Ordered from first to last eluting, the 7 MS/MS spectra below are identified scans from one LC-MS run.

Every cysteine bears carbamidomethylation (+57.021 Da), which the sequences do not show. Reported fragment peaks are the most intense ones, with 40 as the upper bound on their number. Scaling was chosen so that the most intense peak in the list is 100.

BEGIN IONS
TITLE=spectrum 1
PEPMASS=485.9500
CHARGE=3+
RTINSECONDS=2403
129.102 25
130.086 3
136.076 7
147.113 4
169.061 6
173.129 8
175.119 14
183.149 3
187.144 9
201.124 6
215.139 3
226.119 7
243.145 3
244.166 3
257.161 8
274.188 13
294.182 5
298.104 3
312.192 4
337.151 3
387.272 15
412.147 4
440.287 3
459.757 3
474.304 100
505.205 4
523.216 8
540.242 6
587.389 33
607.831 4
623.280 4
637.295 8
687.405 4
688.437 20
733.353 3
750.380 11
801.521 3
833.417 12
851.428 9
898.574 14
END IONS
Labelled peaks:
147.113 y(1) +K
294.182 y(2) +F
607.831 y(11)^2+
129.102 y(1)-H2O
130.086 y(1)-NH3
Match: LKAENVHVISAFK - 0.90
Modifications: none
Calculated monoisotopic mass: 1454.8245 Da
Mass error: +2.5 ppm
Likely co-fragmented peptide: EGENKPLTISIVR (3+, m/z 485.94): y(1) 175.119, y(2) 274.188, y(3) 387.272, y(4) 474.304, y(5) 587.389, y(6) 688.437, y(7) 801.521, y(8) 898.574

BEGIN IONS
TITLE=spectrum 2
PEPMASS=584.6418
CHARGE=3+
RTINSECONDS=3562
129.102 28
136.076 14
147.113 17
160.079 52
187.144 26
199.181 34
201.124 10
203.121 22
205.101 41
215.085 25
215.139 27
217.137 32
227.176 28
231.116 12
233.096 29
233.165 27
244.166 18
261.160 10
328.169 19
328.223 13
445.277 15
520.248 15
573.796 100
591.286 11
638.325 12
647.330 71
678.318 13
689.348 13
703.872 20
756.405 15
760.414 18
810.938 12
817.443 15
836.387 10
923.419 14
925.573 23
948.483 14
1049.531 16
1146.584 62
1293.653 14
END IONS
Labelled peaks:
147.113 y(1) +K
445.277 y(5)
689.348 y(7) +ED
817.443 y(8) +K
948.483 y(9) +M
1049.531 y(10) +T
1146.584 y(11) +P
573.796 y(11)^2+
1293.653 y(12) +F
647.330 y(12)^2+
703.872 y(13)^2+ +I
760.414 y(14)^2+ +I
810.938 y(15)^2+ +T
233.096 b(2) +MT
129.102 y(1)-H2O
201.124 y(2)-NH3
638.325 y(12)-H2O^2+
215.085 b(2)-H2O
328.169 b(3)-H2O
205.101 a(2)
187.144 int. TI-CO
199.181 int. II-CO
215.139 int. TI
227.176 int. II
233.165 int. IF-CO
261.160 int. IF
328.223 int. TII
Match: MTIIFPTMKEDGLGAK - 0.99
Modifications: none
Calculated monoisotopic mass: 1750.8998 Da
Mass error: +2.2 ppm
Likely co-fragmented peptide: MVFAPGLLSGTSASNSGR (3+, m/z 584.63): b(2) 231.116, y(5) 520.248, y(6) 591.286, y(7) 678.318, y(9) 836.387, y(10) 923.419

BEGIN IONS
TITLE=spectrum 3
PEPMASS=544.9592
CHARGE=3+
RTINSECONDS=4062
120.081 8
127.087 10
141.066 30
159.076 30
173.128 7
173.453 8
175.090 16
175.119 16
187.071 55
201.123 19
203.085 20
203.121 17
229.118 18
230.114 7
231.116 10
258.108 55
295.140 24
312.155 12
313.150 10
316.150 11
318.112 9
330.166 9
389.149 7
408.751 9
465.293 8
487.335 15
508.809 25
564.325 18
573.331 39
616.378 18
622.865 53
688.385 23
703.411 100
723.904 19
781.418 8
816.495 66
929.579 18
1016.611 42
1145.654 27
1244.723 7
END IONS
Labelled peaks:
175.119 y(1) +R
487.335 y(4) +AIK
616.378 y(5) +E
703.411 y(6) +S
816.495 y(7) +I
408.751 y(7)^2+
929.579 y(8) +L
465.293 y(8)^2+
1016.611 y(9) +S
508.809 y(9)^2+
1145.654 y(10) +E
573.331 y(10)^2+
1244.723 y(11) +V
622.865 y(11)^2+
688.385 y(12)^2+ +M
723.904 y(13)^2+ +A
781.418 y(14)^2+ +D
187.071 b(2) +AD
258.108 b(3) +A
389.149 b(4) +M
564.325 y(10)-H2O^2+
159.076 a(2)
230.114 a(3)
173.128 int. SL-CO
175.090 int. AM-CO
201.123 int. SL
203.085 int. AM
203.121 int. MV-CO
229.118 int. VE
231.116 int. MV
312.155 int. ESL-H2O
316.150 int. VES
318.112 int. DAM
330.166 int. ESL
Match: ADAMVESLISEAIKR - 0.99
Modifications: none
Calculated monoisotopic mass: 1631.8553 Da
Mass error: +0.3 ppm

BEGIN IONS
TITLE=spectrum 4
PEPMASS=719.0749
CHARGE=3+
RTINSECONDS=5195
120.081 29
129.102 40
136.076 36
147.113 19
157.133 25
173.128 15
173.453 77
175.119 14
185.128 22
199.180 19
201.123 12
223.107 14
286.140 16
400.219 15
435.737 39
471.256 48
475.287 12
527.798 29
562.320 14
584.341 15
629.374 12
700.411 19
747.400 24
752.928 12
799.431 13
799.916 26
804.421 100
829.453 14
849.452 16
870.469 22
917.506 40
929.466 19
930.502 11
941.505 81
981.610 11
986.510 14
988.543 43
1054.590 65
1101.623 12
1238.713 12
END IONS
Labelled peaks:
147.113 y(1) +K
475.287 y(4) +SQL
562.320 y(5) +S
747.400 y(7) +NA
804.421 y(8) +G
917.506 y(9) +L
988.543 y(10) +A
1101.623 y(11) +I
799.431 b(7)
400.219 b(7)^2+
870.469 b(8) +A
435.737 b(8)^2+
941.505 b(9) +A
471.256 b(9)^2+
1054.590 b(10) +L
527.798 b(10)^2+
584.341 b(11)^2+ +I
1238.713 b(12) +A
129.102 y(1)-H2O
752.928 b(15)-H2O^2+
157.133 int. IA-CO
185.128 int. IA
Match: DREIATIAALIALGNASSQLK - 0.99
Modifications: none
Calculated monoisotopic mass: 2154.2008 Da
Mass error: +0.9 ppm

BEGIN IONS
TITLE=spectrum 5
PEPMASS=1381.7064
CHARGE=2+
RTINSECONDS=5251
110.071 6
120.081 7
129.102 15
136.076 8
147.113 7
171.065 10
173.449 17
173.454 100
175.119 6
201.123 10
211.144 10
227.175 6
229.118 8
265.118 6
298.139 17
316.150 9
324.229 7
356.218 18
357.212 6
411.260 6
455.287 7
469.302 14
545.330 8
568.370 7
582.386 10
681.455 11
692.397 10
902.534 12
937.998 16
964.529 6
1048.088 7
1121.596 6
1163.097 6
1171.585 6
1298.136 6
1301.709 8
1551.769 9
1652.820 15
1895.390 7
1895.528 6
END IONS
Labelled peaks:
545.330 y(5)
692.397 y(6) +F
902.534 y(8) +PI
1652.820 y(14)
227.175 b(2) +IL
356.218 b(3) +E
469.302 b(4) +I
582.386 b(5) +L
681.455 b(6) +V
357.212 y(3)-H2O
964.529 b(9)-H2O
455.287 int. EILV
120.081 imm(F)
136.076 imm(Y)
Match: ILEILVEDGQPVEYDM(+15.99)PIFAVEKV - 0.90
Modifications: oxidation on M16
Calculated monoisotopic mass: 2761.4136 Da
Mass error: -5.6 ppm

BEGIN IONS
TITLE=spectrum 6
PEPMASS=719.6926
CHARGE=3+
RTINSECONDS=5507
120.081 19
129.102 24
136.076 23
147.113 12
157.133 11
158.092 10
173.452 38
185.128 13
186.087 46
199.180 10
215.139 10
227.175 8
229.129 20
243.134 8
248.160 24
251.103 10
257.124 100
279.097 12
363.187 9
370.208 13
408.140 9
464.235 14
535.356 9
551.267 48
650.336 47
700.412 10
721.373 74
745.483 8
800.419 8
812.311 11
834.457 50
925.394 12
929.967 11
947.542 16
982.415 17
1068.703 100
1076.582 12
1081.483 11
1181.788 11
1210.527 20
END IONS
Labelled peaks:
147.113 y(1) +K
248.160 y(2) +T
363.187 y(3) +D
464.235 y(4) +T
551.267 y(5) +S
650.336 y(6) +V
721.373 y(7) +A
834.457 y(8) +L
947.542 y(9) +I
1076.582 y(10) +E
279.097 b(2) +YD
408.140 b(3) +E
812.311 b(6) +FQE
925.394 b(7) +L
982.415 b(8) +G
1081.483 b(9) +V
1210.527 b(10) +E
129.102 y(1)-H2O
251.103 a(2)
157.133 int. LA-CO
185.128 int. LA
199.180 int. IL-CO
215.139 int. EL-CO
227.175 int. IL
243.134 int. EL
120.081 imm(F)
136.076 imm(Y)
Match: YDEFQELGVEILAVSTDTK - 0.99
Modifications: none
Calculated monoisotopic mass: 2156.0525 Da
Mass error: +1.6 ppm
Likely co-fragmented peptide: NAALPLLALTLLSK (2+, m/z 719.46): b(2) 186.087, b(3) 257.124, b(4) 370.208, y(7) 745.483, y(10) 1068.703, y(11) 1181.788

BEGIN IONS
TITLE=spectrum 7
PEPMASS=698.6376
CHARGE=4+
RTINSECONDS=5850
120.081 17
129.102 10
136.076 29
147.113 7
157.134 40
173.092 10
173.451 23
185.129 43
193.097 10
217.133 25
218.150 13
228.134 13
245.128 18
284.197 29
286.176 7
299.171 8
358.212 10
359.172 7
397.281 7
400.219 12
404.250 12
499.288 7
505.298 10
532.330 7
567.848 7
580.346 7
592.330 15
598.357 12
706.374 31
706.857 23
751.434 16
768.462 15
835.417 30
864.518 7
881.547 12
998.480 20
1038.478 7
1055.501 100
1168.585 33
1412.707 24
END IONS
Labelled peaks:
147.113 y(1) +K
218.150 y(2) +A
404.250 y(4) +SV
505.298 y(5) +T
592.330 y(6) +S
706.374 y(7) +N
835.417 y(8) +E
998.480 y(9) +Y
1055.501 y(10) +G
1168.585 y(11) +I
1412.707 y(13) +PF
706.857 y(13)^2+
185.129 b(2) +AL
284.197 b(3) +V
397.281 b(4) +L
598.357 b(6) +NS
768.462 b(8) +IG
881.547 b(9) +L
129.102 y(1)-H2O
1038.478 y(10)-NH3
580.346 b(6)-H2O
751.434 b(8)-NH3
864.518 b(9)-NH3
157.134 a(2)
173.092 int. TA
217.133 int. PF-CO
228.134 int. LN
245.128 int. PF
286.176 int. TAL
299.171 int. ALN
358.212 int. PFI
359.172 int. NPF
400.219 int. TALN
120.081 imm(F)
136.076 imm(Y)
Match: ALVLNSIGLVTALNPFIGYENSTSVAK - 0.99
Modifications: none
Calculated monoisotopic mass: 2790.5167 Da
Mass error: +1.6 ppm

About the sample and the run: Species in the dataset: Sulfurospirillum multivorans and Sulfurospirillum cavolei NBRC 109482. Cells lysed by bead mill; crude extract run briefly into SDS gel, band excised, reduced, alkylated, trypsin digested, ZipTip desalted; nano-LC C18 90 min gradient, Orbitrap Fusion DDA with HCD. Sample details: material: cells; extract: crude extract, short SDS gel cleanup. Protease used: trypsin. The peptide ions were fragmented by HCD; the mass spectrometer was Orbitrap Fusion.